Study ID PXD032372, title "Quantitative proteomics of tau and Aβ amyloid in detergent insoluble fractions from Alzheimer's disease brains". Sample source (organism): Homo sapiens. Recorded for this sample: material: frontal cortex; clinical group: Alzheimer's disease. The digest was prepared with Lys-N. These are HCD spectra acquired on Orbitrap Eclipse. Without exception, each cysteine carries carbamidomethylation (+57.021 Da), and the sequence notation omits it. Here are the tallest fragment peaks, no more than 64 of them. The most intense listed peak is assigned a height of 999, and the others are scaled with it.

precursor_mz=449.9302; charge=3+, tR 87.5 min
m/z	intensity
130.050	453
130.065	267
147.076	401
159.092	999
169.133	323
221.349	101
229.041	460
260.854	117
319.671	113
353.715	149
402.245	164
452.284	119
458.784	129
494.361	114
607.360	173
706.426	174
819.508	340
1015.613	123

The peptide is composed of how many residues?
It has 11 residues.

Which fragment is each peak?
[(159.092, "imm. W"), (130.050, "y1-NH3"), (147.076, "y1"), (819.508, "b7"), (706.426, "b6"), (607.360, "b5"), (353.715, "b6²⁺"), (458.784, "b8²⁺"), (452.284, "b4-H2O")]

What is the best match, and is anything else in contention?
KLDLHVIPVWQ (very high, 99%)

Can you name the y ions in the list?
y1.

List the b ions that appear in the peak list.
b5, b6, b7 and b8.